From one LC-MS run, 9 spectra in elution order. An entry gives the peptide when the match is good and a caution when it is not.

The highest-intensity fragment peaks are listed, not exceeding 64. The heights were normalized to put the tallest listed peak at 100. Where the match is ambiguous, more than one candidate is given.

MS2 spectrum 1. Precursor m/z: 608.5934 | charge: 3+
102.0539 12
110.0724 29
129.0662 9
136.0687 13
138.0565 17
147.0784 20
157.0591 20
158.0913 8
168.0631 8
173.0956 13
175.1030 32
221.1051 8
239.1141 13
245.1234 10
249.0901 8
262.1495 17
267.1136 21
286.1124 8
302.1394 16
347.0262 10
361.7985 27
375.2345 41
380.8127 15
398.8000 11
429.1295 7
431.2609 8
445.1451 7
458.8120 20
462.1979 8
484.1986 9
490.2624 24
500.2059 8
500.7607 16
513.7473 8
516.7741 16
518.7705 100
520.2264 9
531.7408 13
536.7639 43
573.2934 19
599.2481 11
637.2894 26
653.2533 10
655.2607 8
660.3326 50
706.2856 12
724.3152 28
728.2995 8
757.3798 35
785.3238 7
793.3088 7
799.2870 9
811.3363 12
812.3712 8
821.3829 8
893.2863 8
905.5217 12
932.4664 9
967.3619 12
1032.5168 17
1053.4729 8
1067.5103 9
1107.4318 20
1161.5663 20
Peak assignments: 262.15 [y2], 375.23 [y3], 490.26 [y4], 637.29 [y5], 724.32 [y6], 821.38 [y7], 599.25 [b6], 158.09 [y1-NH3], 245.12 [y2-NH3], 660.33 [y6-CH4SO], 757.38 [y7-CH4SO], 157.06 [b2-H2O], 811.34 [b8-H2O], 147.08 [a2], 102.05 [immonium E], 110.07 [immonium H]
Rank 1: SSADTHETSSPSM[Oxidation]DISR - 90%

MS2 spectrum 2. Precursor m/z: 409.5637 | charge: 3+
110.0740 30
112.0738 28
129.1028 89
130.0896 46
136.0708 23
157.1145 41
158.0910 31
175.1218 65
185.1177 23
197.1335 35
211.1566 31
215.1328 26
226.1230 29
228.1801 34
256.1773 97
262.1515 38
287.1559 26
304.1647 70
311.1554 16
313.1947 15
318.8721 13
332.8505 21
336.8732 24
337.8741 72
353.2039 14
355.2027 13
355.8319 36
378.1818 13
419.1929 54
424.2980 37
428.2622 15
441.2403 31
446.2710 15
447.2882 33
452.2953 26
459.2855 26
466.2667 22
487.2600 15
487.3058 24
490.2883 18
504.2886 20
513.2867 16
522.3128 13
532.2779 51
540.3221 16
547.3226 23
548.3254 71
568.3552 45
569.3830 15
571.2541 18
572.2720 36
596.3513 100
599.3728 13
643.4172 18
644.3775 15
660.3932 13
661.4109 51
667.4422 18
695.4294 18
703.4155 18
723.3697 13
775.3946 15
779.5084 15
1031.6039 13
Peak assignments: 175.12 [y1], 304.16 [y2], 419.19 [y3], 532.28 [y4], 775.39 [y7], 256.18 [b2], 452.30 [b4], 596.35 [b6], 695.43 [b7], 158.09 [y1-NH3], 522.31 [b5-NH3], 228.18 [a2]
Rank 1: RVPVSGVLDER - 99%

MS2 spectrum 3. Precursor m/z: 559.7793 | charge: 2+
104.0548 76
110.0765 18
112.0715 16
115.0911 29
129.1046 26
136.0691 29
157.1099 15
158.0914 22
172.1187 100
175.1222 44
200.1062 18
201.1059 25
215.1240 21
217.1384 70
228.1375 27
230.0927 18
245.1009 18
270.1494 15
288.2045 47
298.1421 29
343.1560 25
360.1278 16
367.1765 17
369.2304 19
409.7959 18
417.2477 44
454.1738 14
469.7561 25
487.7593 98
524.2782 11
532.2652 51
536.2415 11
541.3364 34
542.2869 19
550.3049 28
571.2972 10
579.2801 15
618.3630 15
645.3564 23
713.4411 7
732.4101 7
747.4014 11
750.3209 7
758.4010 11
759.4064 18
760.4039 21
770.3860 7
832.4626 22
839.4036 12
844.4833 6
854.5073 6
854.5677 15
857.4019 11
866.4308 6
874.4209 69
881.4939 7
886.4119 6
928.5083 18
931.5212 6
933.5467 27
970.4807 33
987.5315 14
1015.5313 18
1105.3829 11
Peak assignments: 175.12 [y1], 288.20 [y2], 417.25 [y3], 532.27 [y4], 645.36 [y5], 759.41 [y6], 874.42 [y7], 987.53 [y8], 157.11 [y1-H2O], 158.09 [y1-NH3], 857.40 [y7-NH3], 970.48 [y8-NH3], 217.14 [a2], 104.05 [immonium M]
Rank 1: MIDNLDEIR - 99%

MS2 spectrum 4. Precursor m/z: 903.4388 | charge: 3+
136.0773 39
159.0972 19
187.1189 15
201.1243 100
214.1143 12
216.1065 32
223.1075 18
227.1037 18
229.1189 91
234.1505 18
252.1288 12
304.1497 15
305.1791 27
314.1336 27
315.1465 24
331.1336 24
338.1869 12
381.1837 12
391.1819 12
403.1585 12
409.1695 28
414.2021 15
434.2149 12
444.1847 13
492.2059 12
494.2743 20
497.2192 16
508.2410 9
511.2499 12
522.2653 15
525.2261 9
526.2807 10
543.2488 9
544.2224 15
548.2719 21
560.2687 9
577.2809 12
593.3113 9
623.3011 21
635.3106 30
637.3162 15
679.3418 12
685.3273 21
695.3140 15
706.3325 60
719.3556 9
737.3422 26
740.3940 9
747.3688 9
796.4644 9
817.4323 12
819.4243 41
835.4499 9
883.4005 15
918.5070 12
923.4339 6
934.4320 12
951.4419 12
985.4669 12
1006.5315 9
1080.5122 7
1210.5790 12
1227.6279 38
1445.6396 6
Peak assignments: 305.18 [y3], 548.27 [y5], 635.31 [y6], 706.33 [y7], 819.42 [y8], 918.51 [y9], 229.12 [b2], 951.44 [b9], 623.30 [b6-NH3], 934.43 [b9-NH3], 1210.58 [b11-NH3], 201.12 [a2], 314.13 [internal PES], 522.27 [internal PSSHL], 136.08 [immonium Y]
Rank 1: DLVNTPSSHLYPESYSVIASNEASK - 90%

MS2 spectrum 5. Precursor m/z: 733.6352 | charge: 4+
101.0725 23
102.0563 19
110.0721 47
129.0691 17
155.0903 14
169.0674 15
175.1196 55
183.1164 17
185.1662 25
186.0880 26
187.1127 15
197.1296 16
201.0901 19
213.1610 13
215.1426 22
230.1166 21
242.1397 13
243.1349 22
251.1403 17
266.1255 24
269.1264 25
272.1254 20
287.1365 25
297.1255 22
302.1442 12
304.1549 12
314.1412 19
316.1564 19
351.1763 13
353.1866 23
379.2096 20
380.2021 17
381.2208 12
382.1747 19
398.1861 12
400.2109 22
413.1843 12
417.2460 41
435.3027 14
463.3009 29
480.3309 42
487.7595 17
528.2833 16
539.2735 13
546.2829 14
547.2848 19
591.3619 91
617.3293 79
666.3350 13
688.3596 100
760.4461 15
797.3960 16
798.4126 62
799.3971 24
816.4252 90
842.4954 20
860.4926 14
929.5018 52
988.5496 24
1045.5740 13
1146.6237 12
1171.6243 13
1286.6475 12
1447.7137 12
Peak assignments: 175.12 [y1], 417.25 [y3], 546.28 [y4], 617.33 [y5], 688.36 [y6], 816.43 [y7], 929.50 [y8], 1171.62 [y10], 1286.65 [y11], 213.16 [b2], 463.30 [b4], 591.36 [b5], 860.49 [b8], 988.55 [b9], 1045.57 [b10], 1146.62 [b11], 287.14 [y2-NH3], 528.28 [y4-H2O], 798.41 [y7-H2O], 799.40 [y7-NH3], 842.50 [b8-H2O], 185.17 [a2], 435.30 [a4], 186.09 [internal QG], 243.13 [internal LE], 266.13 [internal HQ], 272.13 [internal AAE], 379.21 [internal IHQ], 110.07 [immonium H]
Rank 1: VLIHQPATQGTQGQVSDLEIQAAEIER - 99%

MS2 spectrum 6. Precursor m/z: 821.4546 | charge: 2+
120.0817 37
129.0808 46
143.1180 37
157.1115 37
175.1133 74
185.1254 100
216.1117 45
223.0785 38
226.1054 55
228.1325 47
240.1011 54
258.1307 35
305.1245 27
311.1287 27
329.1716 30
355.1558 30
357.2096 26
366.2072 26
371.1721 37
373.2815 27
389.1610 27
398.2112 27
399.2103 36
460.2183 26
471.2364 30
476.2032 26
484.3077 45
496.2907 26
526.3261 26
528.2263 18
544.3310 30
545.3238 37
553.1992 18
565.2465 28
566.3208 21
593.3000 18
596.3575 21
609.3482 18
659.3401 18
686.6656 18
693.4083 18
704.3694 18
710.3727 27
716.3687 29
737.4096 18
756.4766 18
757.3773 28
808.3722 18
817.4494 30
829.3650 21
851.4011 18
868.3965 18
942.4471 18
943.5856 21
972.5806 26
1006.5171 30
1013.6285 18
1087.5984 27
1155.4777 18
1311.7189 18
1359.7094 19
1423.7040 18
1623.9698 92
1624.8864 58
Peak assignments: 373.28 [y3], 972.58 [y9], 1087.60 [y10], 185.13 [b2], 757.38 [b7], 484.31 [y4-NH3], 1311.72 [y12-NH3], 868.40 [b8-H2O]
Rank 1: ALEQLDSEGVVQILK - 90%

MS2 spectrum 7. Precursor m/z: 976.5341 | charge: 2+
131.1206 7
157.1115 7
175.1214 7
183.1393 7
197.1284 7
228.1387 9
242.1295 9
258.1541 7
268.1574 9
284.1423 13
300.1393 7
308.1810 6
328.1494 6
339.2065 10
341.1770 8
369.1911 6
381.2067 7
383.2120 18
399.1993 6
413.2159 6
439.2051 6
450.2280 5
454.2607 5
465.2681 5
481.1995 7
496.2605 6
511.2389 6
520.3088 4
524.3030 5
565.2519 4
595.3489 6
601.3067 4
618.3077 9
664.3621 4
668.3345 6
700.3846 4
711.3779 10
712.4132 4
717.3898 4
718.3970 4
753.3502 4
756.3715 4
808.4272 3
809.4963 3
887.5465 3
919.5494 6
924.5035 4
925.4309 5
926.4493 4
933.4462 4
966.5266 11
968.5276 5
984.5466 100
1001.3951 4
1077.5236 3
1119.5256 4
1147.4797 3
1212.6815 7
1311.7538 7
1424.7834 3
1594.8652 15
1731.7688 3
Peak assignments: 175.12 [y1], 717.39 [y7], 984.55 [y10], 1212.68 [y12], 1311.75 [y13], 1594.87 [y15], 968.53 [b9], 601.31 [y6-NH3], 966.53 [y10-H2O], 341.18 [b4-NH3], 383.21 [internal PWV]
Rank 1: KAGTPWVLDPVAVGGLSER - 90%

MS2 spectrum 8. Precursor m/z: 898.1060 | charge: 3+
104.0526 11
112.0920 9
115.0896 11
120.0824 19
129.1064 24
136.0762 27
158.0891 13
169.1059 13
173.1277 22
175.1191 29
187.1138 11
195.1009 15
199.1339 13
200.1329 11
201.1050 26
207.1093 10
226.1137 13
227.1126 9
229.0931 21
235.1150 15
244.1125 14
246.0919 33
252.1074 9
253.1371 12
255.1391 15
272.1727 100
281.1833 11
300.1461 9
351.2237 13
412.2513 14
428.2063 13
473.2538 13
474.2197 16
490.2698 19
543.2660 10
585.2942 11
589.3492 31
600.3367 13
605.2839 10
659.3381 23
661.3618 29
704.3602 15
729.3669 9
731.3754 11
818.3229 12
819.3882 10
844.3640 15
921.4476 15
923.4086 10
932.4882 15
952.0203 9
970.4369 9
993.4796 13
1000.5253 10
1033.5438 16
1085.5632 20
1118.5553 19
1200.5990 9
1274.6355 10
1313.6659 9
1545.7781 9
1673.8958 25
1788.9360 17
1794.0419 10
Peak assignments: 175.12 [y1], 272.17 [y2], 661.36 [y5], 1118.56 [y9], 993.48 [b10], 120.08 [immonium F]
Rank 1: AATPHNTKGDLFSSFNVEDFEIPR - 60%; alternatively another sequence or form - 40%

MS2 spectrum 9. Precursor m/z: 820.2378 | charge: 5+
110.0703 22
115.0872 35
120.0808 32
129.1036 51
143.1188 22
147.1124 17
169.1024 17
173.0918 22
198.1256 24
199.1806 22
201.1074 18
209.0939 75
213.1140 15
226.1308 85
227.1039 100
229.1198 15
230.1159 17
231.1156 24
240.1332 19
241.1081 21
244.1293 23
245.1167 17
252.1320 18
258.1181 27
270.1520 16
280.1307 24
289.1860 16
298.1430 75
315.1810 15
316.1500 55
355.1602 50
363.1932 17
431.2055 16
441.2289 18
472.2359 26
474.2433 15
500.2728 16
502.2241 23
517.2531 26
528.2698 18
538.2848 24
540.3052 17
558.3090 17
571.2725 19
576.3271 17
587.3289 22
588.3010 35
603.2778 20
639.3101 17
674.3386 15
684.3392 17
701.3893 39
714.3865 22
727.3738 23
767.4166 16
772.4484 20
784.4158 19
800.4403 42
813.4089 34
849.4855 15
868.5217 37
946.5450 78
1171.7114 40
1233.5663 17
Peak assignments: 147.11 [y1], 849.49 [y8], 946.55 [y9], 1171.71 [y11], 245.12 [b2], 316.15 [b3], 129.10 [y1-H2O], 227.10 [b2-H2O], 298.14 [b3-H2O], 240.13 [internal AAP], 244.13 [internal TAA], 252.13 [internal PGP], 355.16 [internal PQE], 472.24 [internal KDID], 517.25 [internal PGPHQ], 603.28 [internal PQEFT], 110.07 [immonium H], 120.08 [immonium F]
Rank 1: [Acetyl]-TTAAPQEFTAAVVEKFGHDVTVKDIDLPKPGPHQALVK - 60%; alternatively another sequence or form - 40%

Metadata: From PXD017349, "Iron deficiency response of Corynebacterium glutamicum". Taxon: Corynebacterium glutamicum ATCC 13032. Sample details: strain: ATCC 13032; genotype: wild type; material: cells; medium: glucose minimal medium; time: late exponential phase; treatment: regular iron; dose: 36 µM iron. Proteolysis was carried out with trypsin. The instrument was TripleTOF 6600.